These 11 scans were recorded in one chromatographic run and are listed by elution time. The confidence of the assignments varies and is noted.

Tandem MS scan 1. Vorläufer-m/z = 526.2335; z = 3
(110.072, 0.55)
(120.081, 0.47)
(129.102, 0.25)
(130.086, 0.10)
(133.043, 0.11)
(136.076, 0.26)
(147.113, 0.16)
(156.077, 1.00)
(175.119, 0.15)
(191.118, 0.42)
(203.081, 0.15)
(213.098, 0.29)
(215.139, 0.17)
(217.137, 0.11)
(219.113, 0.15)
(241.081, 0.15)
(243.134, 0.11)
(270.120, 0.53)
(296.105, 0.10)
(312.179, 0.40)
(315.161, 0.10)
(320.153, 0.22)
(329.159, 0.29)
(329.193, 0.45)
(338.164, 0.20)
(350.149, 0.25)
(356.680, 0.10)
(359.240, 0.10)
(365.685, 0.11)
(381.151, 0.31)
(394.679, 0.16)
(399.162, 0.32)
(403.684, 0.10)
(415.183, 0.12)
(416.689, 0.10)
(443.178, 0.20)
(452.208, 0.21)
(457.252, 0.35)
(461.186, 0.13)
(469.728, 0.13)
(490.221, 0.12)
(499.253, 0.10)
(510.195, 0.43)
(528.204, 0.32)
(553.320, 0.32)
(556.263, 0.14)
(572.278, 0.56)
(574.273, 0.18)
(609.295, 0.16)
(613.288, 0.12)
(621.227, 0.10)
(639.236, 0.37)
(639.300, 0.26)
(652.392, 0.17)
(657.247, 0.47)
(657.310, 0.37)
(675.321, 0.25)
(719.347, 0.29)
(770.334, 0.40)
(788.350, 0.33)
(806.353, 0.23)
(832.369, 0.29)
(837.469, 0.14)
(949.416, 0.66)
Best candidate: EGHHLTMLEEEGGH at M+1 (confidence 0.99)
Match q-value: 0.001 | Source protein: Cytochrome b-c1 complex subunit 8 (A0A0F7SN78)
Ions assigned: 110.072 = immonium H; 156.077 = y1; 213.098 = y2; 215.139 = internal LT; 243.134 = internal LE; 270.120 = y3; 329.159 = b6-H2O 2+; 338.164 = b6 2+; 381.151 = y4-H2O; 394.679 = b7-H2O 2+; 399.162 = y4; 403.684 = b7 2+; 443.178 = b4-H2O; 461.186 = b4; 510.195 = y5-H2O; 528.204 = y5; 556.263 = b5-H2O; 574.273 = b5; 639.236 = y6-H2O; 657.247 = y6; 657.310 = b6-H2O; 675.321 = b6; 770.334 = y7; 788.350 = b7-H2O; 806.353 = b7

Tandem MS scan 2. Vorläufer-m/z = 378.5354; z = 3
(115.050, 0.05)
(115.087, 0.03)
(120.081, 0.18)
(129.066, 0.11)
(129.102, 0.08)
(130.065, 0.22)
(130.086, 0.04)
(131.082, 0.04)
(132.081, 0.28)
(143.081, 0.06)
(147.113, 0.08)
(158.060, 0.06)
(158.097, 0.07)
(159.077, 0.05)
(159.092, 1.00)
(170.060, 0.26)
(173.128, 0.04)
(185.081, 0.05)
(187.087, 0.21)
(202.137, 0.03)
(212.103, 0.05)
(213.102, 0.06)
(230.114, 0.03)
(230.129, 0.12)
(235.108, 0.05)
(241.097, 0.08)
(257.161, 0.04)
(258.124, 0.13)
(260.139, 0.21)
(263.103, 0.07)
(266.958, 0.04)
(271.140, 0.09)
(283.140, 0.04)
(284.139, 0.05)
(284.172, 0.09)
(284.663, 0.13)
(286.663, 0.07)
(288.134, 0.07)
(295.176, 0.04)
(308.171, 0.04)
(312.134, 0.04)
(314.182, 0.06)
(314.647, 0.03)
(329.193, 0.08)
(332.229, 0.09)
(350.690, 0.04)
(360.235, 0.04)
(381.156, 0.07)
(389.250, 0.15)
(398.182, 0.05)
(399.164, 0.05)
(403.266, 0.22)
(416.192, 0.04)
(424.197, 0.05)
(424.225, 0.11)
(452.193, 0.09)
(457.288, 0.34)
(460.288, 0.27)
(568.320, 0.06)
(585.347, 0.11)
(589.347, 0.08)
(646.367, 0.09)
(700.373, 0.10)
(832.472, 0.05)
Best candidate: WAASAWAK(gg)K at M+1 (confidence 0.95)
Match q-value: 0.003 | Source protein: Ribosomal protein (A0A0F7SLH7)
Ions assigned: 129.102 = y1-H2O; 130.086 = y1-NH3; 147.113 = y1; 159.092 = immonium W; 212.103 = internal AAS-H2O; 230.114 = internal AAS; 230.129 = a2; 258.124 = b2; 350.690 = y5-NH3 2+; 389.250 = y2; 398.182 = b4-H2O; 416.192 = b4; 460.288 = y3; 646.367 = y4; 700.373 = y5-NH3

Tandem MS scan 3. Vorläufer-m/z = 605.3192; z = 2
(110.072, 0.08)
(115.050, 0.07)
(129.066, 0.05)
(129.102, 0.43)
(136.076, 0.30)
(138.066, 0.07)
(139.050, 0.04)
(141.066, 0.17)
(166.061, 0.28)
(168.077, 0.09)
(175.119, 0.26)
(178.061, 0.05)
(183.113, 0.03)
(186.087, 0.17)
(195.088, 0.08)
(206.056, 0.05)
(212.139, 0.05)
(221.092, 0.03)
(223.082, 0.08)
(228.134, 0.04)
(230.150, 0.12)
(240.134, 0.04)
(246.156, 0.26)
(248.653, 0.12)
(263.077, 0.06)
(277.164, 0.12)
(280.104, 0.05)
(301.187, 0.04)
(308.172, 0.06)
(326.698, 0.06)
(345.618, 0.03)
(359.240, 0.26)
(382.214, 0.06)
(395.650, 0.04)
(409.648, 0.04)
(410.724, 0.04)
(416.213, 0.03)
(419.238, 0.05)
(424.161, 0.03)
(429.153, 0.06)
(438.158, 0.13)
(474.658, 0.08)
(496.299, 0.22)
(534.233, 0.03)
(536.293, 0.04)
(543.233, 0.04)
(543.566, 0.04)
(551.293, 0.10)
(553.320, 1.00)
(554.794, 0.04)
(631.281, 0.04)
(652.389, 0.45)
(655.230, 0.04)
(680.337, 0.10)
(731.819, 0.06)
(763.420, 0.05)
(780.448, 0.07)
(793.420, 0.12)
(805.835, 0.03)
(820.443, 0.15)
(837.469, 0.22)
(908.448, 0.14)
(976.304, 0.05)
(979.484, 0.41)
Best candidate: TKADLEAFSAR at M+1 (confidence 0.99)
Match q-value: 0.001 | Source protein: Eukaryotic translation initiation factor 3 30 kDa subunit (A0A0F7SL80)
Ions assigned: 175.119 = y1; 212.139 = b2-H2O; 230.150 = b2; 246.156 = y2; 301.187 = b3; 416.213 = b4; 551.293 = y5; 680.337 = y6; 793.420 = y7; 908.448 = y8; 979.484 = y9

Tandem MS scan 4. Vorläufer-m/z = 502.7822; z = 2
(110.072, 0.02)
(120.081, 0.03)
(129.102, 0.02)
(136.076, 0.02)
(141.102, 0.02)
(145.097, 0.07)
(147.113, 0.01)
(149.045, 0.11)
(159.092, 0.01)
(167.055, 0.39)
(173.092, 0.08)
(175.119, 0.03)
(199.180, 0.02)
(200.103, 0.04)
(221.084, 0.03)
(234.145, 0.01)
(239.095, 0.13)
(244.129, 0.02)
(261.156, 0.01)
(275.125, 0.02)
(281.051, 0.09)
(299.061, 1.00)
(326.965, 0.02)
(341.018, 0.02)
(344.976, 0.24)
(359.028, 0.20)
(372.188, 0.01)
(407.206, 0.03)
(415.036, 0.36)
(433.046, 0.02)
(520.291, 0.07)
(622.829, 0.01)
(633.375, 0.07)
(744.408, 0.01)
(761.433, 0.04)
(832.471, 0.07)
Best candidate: TAAQIITMR (confidence 0.90)
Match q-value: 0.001 | Source protein: Prohibitin (A0A0F7SSM4)
Ions assigned: 145.097 = a2; 173.092 = b2; 175.119 = y1; 244.129 = b3; 372.188 = b4; 407.206 = y3; 520.291 = y4; 633.375 = y5; 744.408 = y6-NH3; 761.433 = y6; 832.471 = y7

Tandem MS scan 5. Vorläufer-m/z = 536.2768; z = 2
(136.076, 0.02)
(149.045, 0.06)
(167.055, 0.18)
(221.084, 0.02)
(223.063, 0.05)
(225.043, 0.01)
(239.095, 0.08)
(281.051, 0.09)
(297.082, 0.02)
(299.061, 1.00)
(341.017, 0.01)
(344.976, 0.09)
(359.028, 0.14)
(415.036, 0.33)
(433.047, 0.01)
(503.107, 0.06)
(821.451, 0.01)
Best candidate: YSAYLVAER (confidence 0.60)
Ions assigned: 136.076 = immonium Y; 821.451 = y7

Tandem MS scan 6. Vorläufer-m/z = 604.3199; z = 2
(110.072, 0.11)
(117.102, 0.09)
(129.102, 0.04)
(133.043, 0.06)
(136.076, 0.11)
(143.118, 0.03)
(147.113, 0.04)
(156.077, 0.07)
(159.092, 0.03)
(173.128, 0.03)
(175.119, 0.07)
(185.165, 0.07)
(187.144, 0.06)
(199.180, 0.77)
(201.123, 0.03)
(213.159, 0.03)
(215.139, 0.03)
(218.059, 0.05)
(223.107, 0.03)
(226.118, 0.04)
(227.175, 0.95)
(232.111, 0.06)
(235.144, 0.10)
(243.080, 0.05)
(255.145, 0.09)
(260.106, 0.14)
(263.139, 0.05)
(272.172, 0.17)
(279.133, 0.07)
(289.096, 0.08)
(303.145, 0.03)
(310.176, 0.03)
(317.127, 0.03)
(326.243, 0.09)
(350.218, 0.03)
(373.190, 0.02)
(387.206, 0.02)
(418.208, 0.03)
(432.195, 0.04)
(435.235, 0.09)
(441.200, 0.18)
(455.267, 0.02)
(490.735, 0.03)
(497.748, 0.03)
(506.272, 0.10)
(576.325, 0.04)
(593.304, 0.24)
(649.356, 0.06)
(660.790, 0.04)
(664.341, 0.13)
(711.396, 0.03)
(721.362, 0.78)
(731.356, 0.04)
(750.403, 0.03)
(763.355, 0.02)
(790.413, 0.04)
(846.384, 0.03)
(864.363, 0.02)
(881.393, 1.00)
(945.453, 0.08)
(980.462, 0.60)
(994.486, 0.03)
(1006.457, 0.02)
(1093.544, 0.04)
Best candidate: LLVC(cam)GASAYPR at M+1 (confidence 0.99)
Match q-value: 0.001 | Source protein: Serine hydroxymethyltransferase (A0A0F7SJC7)
Ions assigned: 133.043 = immonium C(cam); 136.076 = immonium Y; 175.119 = y1; 185.165 = internal LV-CO; 199.180 = a2; 213.159 = internal LV; 218.059 = internal C(cam)G; 227.175 = b2; 232.111 = internal VC(cam)-CO; 255.145 = y2-NH3; 260.106 = internal VC(cam); 272.172 = y2; 289.096 = internal C(cam)GA; 317.127 = internal VC(cam)G; 326.243 = b3; 373.190 = internal LVC(cam); 418.208 = y3-NH3; 432.195 = y8-H2O 2+; 435.235 = y3; 441.200 = y8 2+; 490.735 = y9 2+; 506.272 = y4; 593.304 = y5; 664.341 = y6; 721.362 = y7; 864.363 = y8-NH3; 881.393 = y8; 980.462 = y9; 1093.544 = y10

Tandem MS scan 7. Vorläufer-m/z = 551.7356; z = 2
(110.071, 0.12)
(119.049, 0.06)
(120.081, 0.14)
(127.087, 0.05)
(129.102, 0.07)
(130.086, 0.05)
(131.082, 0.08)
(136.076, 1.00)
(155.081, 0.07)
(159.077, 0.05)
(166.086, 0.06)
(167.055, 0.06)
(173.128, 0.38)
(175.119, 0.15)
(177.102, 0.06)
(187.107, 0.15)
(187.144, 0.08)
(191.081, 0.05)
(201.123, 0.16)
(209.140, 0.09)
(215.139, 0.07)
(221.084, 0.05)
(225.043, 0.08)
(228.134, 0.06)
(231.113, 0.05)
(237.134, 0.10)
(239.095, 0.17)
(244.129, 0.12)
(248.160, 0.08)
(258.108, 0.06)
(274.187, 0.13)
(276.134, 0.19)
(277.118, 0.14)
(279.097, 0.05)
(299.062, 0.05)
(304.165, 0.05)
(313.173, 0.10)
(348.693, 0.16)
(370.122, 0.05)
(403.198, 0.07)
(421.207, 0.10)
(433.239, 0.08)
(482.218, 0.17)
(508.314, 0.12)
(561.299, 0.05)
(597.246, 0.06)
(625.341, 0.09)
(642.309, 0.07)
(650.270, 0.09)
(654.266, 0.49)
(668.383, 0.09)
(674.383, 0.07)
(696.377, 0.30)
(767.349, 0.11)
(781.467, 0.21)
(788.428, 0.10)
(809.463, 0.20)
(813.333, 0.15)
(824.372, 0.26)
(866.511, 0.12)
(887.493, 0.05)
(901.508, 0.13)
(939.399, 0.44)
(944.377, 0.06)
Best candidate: YN(deam)GLGDC(cam)FR (confidence 0.99)
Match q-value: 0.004 | Source protein: ADP/ATP translocase (A0A0F7SX68)
Ions assigned: 120.081 = immonium F; 136.076 = immonium Y; 175.119 = y1; 228.134 = internal GLG; 279.097 = b2; 482.218 = y3; 597.246 = y4; 654.266 = y5; 767.349 = y6; 824.372 = y7; 939.399 = y8

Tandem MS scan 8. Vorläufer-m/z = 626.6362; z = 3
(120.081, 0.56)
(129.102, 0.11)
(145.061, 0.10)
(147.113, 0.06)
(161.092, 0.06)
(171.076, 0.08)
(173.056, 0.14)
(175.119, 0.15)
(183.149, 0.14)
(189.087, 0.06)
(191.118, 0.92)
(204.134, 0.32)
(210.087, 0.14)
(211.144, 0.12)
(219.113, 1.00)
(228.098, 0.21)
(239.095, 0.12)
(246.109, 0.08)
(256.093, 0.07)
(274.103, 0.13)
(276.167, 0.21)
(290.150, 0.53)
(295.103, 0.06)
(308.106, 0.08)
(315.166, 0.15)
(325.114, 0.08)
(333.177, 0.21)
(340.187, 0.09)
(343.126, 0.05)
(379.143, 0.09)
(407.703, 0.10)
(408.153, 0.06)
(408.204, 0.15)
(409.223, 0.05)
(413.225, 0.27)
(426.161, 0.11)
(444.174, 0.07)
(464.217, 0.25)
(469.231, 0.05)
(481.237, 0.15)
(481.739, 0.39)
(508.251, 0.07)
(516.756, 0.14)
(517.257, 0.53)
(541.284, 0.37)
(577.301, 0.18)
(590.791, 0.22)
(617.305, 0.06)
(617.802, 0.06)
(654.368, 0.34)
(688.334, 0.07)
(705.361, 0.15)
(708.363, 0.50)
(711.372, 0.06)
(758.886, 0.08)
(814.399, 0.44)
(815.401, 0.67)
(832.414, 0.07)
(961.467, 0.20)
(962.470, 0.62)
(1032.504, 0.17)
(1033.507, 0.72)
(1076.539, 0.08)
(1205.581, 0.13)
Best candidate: DGTSTPLEEK(gg)QLMEGK at M+1 (confidence 0.99)
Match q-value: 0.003 | Source protein: Squalene monooxygenase (A0A0F7SR14)
Ions assigned: 129.102 = y1-H2O; 145.061 = a2; 147.113 = y1; 173.056 = b2; 204.134 = y2; 246.109 = a3; 256.093 = b3-H2O; 274.103 = b3; 315.166 = y3-H2O; 333.177 = y3; 340.187 = internal PLE; 343.126 = b4-H2O; 444.174 = b5-H2O; 464.217 = y4; 469.231 = internal PLEE; 577.301 = y5; 688.334 = y6-NH3; 705.361 = y6; 708.363 = y11 2+; 758.886 = y12 2+; 1076.539 = y8; 1205.581 = y9

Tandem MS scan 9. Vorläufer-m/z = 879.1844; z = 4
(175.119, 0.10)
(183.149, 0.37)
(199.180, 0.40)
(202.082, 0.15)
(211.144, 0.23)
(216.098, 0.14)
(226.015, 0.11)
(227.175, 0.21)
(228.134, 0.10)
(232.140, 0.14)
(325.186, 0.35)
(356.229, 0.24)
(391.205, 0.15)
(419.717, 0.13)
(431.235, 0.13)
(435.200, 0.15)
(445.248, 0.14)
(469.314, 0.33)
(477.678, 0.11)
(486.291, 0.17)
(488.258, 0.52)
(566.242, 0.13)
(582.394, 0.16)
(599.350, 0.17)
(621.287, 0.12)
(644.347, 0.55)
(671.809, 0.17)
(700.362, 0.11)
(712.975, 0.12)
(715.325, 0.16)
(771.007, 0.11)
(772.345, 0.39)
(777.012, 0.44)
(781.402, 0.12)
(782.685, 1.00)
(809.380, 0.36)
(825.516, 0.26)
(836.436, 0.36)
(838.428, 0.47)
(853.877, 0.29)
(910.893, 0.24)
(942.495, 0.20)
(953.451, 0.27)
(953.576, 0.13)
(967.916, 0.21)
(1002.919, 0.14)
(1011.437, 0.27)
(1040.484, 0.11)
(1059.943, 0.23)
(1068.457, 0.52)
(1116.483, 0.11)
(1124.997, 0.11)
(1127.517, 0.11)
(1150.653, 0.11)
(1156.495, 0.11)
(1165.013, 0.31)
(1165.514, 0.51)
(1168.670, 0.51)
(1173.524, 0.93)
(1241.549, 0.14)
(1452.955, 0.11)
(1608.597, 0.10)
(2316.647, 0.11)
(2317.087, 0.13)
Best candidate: LLK(gg)LGSVQSGAPLNSNNYNSTNSSN(deam)GHGVGAQGR (confidence 0.90)
Source protein: Ribosome maturation protein SBDS, N-terminal (A0A0F7SKA2)
Ions assigned: 175.119 = y1; 183.149 = internal PL-CO; 199.180 = a2; 202.082 = internal NS; 211.144 = internal PL; 216.098 = internal QS; 227.175 = b2; 228.134 = internal VQ; 232.140 = y2; 325.186 = internal PLN; 356.229 = internal LK(gg); 391.205 = y8 2+; 419.717 = y9 2+; 431.235 = y4; 469.314 = b3; 488.258 = y5; 582.394 = b4; 621.287 = y13 2+; 644.347 = y7; 671.809 = y14 2+; 715.325 = y15 2+; 772.345 = y16 2+; 781.402 = y8; 782.685 = y23 3+; 825.516 = b7; 838.428 = y9; 853.877 = y17 2+; 910.893 = y18 2+; 953.451 = y10; 953.576 = b8; 967.916 = y19 2+; 1002.919 = y20-NH3 2+; 1011.437 = y20 2+; 1040.484 = y11; 1059.943 = y21-NH3 2+; 1068.457 = y21 2+; 1116.483 = y22-NH3 2+; 1124.997 = y22 2+; 1127.517 = y12; 1150.653 = b11-H2O; 1165.013 = y23-NH3 2+; 1165.514 = y23-NH3 2+ isotope; 1168.670 = b11; 1173.524 = y23 2+; 1241.549 = y13

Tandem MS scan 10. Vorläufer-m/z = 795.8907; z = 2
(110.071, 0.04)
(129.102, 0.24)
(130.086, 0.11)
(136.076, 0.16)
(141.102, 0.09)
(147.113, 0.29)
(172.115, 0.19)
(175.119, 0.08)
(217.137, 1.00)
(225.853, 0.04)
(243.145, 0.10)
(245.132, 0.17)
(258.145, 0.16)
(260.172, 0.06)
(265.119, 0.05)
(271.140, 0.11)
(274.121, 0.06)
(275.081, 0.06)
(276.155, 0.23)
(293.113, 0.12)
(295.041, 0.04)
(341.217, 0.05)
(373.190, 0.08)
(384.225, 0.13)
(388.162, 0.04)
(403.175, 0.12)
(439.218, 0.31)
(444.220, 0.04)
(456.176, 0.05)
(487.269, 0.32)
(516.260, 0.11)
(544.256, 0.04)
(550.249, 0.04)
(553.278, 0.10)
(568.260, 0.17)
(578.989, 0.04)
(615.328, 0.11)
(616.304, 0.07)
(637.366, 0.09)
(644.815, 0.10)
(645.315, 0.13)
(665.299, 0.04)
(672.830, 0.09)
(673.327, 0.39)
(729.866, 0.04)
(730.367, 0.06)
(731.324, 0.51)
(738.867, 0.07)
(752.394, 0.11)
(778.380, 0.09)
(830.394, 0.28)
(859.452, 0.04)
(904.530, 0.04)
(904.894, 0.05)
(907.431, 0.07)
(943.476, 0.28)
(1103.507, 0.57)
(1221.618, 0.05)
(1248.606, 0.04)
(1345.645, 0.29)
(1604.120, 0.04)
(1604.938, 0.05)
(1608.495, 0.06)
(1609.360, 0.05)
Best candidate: MIK(gg)C(cam)LVYEYEK at M+1 (confidence 0.99)
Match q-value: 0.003 | Source protein: Phosphatidylinositol transfer protein SEC14 and related proteins (A0A0F7SIF2)
Ions assigned: 129.102 = y1-H2O; 130.086 = y1-NH3; 136.076 = immonium Y; 147.113 = y1; 217.137 = a2; 245.132 = b2; 258.145 = y2-H2O; 265.119 = internal YE-CO; 274.121 = internal C(cam)L; 276.155 = y2; 293.113 = internal YE; 373.190 = internal C(cam)LV; 403.175 = internal K(gg)C(cam); 439.218 = y3; 456.176 = internal YEY; 487.269 = b3; 516.260 = internal IK(gg)C(cam); 550.249 = y4-H2O; 568.260 = y4; 615.328 = internal K(gg)C(cam)LV; 673.327 = y9 2+; 729.866 = y10 2+; 730.367 = y10 2+ isotope; 731.324 = y5; 830.394 = y6; 859.452 = b6; 943.476 = y7; 1103.507 = y8; 1345.645 = y9

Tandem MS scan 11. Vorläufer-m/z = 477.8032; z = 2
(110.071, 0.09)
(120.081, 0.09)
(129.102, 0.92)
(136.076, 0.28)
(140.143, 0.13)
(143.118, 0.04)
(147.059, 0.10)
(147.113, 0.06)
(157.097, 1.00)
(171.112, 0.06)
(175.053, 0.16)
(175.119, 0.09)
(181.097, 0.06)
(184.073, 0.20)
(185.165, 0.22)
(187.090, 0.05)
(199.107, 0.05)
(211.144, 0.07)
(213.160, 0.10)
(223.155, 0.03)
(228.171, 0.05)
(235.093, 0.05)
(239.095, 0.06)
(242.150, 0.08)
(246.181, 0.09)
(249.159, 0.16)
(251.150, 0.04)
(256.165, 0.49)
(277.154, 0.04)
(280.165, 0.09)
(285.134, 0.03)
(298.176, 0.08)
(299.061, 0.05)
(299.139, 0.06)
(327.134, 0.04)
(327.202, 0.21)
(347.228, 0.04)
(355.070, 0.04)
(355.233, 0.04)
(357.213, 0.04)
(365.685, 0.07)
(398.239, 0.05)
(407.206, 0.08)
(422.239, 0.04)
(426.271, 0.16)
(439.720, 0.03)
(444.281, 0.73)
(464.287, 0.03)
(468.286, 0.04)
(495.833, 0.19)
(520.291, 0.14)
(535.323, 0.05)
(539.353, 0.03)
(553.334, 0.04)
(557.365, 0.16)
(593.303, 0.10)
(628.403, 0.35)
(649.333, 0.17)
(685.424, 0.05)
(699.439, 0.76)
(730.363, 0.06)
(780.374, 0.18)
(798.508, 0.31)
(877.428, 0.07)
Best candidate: (carb)-IVAALPTVK (confidence 0.90)
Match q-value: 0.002 | Source protein: Phosphoglycerate kinase (A0A0F7SEK8)
Ions assigned: 129.102 = a1; 143.118 = internal VA-CO; 147.113 = y1; 157.097 = b1; 171.112 = internal VA; 181.097 = internal PT-H2O; 199.107 = internal PT; 211.144 = internal LP; 228.171 = a2; 242.150 = internal VAA; 246.181 = y2; 256.165 = b2; 280.165 = internal PTV-H2O; 298.176 = internal PTV; 327.202 = b3; 347.228 = y3; 355.233 = internal VAAL; 398.239 = b4; 426.271 = y4-H2O; 444.281 = y4; 539.353 = y5-H2O; 557.365 = y5; 628.403 = y6; 699.439 = y7; 798.508 = y8

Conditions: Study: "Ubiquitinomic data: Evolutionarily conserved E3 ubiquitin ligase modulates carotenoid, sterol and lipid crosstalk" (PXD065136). The sample is from Phaffia rhodozyma. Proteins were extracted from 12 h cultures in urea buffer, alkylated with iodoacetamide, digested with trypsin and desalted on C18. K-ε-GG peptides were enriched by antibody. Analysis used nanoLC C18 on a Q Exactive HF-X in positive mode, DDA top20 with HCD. Recorded for this sample: strain: CBS 6938; genotype: wild type; material: cells; time: 12 h culture; extract: K-ε-GG ubiquitin remnant peptide enrichment. Peptides were produced with trypsin as the protease. The mass spectrometer used was Q Exactive HF-X, with HCD as the fragmentation method.